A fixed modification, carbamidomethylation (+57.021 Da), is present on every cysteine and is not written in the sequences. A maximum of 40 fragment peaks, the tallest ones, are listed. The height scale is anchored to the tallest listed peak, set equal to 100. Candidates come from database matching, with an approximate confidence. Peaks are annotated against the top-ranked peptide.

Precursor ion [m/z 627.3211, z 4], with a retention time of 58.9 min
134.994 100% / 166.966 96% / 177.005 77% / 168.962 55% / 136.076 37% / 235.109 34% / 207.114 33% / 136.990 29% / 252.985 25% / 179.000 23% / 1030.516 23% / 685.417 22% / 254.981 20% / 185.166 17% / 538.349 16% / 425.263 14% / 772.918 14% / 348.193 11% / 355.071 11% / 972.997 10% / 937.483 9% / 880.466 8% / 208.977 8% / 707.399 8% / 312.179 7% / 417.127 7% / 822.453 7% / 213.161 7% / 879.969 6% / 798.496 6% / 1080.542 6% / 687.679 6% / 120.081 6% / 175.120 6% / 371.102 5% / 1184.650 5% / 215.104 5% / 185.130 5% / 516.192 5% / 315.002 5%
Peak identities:
175.120: y1 +R
312.179: y2 +H
425.263: y3 +L
538.349: y4 +L
685.417: y5 +F
798.496: y6 +I
1184.650: y9 +EEQ
707.399: y11++ +TK
772.918: y12++ +M
822.453: y13++ +V
879.969: y14++ +D
937.483: y15++ +D
972.997: y16++ +A
1030.516: y17++ +D
235.109: b2 +YA
348.193: b3 +L
207.114: a2
417.127: DADD internal
120.081: Imm-F
136.076: Imm-Y
880.466: y14++ isotope
Candidates, best first:
1. YALVDADDVMTKEEQIFLLHR | 99%
Modifications: none | Monoisotopic mass: 2505.2574 Da | Precursor mass error: -0.8 ppm | Order taken from the database: Y1-A2, T11-K12, E13-Q15

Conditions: Taxonomy: Homo sapiens. Fragmentation was carried out by HCD.